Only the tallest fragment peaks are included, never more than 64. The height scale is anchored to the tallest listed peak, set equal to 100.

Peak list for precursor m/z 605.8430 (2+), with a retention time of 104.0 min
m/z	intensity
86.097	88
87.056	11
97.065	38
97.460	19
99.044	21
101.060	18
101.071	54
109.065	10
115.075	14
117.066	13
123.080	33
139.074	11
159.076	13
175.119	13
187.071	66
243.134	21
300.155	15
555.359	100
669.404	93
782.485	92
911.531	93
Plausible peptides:
#1 DALELNPGLLR - confident
Modifications: none
Intensity explained: 72%
Observed mass: 1209.671 Da
Stretches of unproven order: D1-A2, P7-L10
Fragment assignments: y1 = 175.12, y5 = 555.36, y6 = 669.40, y7 = 782.49, y8 = 911.53, b2 = 187.07, b3 = 300.16, a2 = 159.08, int. LE = 243.13, imm(L/I) = 86.10, imm(N) = 87.06

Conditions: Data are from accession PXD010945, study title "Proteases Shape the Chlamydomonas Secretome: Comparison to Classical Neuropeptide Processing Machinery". The material is from Chlamydomonas reinhardtii. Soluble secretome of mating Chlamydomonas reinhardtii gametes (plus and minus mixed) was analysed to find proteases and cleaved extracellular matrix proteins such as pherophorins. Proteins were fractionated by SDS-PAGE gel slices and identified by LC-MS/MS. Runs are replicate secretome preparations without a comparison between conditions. Sample conditions: material: soluble secretome of mating gametes; extract: SDS-PAGE gel slice, tryptic digest. The digest was prepared with trypsin. Spectra were acquired on Orbitrap Fusion.